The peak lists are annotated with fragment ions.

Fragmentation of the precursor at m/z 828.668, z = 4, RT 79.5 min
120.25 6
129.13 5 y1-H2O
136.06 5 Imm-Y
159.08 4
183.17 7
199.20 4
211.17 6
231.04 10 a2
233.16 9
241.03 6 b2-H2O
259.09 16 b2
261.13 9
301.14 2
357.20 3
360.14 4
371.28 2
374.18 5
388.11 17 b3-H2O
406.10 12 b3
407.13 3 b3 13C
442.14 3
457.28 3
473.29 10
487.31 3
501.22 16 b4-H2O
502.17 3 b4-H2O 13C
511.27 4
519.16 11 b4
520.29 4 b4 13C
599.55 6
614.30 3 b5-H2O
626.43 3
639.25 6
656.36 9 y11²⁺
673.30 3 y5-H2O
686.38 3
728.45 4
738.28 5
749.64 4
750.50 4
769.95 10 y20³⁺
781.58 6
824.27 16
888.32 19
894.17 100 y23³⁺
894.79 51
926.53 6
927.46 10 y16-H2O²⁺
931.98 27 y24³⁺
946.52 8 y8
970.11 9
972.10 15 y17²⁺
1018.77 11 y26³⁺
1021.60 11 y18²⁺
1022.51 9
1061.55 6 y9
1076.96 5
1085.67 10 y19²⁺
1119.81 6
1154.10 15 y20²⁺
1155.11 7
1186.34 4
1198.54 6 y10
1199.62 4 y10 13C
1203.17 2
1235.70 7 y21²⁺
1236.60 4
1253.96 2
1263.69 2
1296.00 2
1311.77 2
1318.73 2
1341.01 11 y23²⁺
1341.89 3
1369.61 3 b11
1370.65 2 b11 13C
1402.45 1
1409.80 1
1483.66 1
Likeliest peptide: EEFLIPIYHQVAVQFADLHDTPGRMQEK (very strong, 99%)
Modifications: none; Calculated mass: 3310.6445 Da; Explained intensity: 58%; Bonds covered: 13 of 27; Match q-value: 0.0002

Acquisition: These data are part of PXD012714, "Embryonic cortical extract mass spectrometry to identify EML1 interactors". The sample comes from Mus musculus. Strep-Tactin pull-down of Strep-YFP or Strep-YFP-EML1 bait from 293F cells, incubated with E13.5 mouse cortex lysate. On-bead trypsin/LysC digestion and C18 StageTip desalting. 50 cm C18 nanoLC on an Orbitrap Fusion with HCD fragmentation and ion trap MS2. Conditions of this sample: strain: Swiss; material: embryonic cerebral cortex lysate; time: embryonic day 13.5; extract: Strep-Tactin pull-down, on-bead tryptic digest. Proteins were subjected to digestion with trypsin. The spectra come from Orbitrap Fusion, and fragmentation was by HCD. The fragment scans are low resolution (about ±0.5 m/z).